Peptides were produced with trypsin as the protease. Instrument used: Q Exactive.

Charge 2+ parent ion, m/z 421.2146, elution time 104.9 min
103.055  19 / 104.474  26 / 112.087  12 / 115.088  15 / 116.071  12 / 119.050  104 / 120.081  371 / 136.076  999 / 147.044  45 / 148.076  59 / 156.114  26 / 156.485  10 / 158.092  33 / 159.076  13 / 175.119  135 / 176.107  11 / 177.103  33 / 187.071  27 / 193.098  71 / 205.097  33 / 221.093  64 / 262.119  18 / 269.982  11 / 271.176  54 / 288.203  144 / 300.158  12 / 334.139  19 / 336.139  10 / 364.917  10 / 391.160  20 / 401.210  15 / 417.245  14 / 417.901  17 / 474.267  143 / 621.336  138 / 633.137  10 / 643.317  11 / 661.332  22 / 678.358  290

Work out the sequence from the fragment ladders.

A neutral mass of 840.415 Da follows from the precursor at m/z 421.2146 with charge 2+.

y series (read from the C-terminus; start 19.018, water plus a proton):
y1 175.119: +156.101 = R
y2 288.203: +113.084 = L/I
y3 417.245: +129.042 = E
y4 474.267: +57.022 = G
y5 621.336: +147.069 = F
y6 678.358: +57.022 = G
MH+ minus the last y ion: 163.06 = Y

Assigned peptide YGFGELR, theoretical mass 840.413 Da. Note that the steps do not separate L from I.

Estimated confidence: very strong, 99%
Ion assignments: imm. Y at 136.08 | imm. F at 120.08 | y6 at 678.36 | y2 at 288.20 | y4 at 474.27 | y5 at 621.34 | y1 at 175.12 | a2 at 193.10 | b2 at 221.09 | y2-NH3 at 271.18 | int(GF-CO) at 177.10 | y1-NH3 at 158.09 | int(GF) at 205.10 | int(GE) at 187.07 | y6-NH3 at 661.33 | int(GFGE) at 391.16 | int(FGE) at 334.14 | int(GFG) at 262.12 | y3 at 417.25 | int(GE-CO) at 159.08 | imm. R-NH3 at 112.09 | int(GEL) at 300.16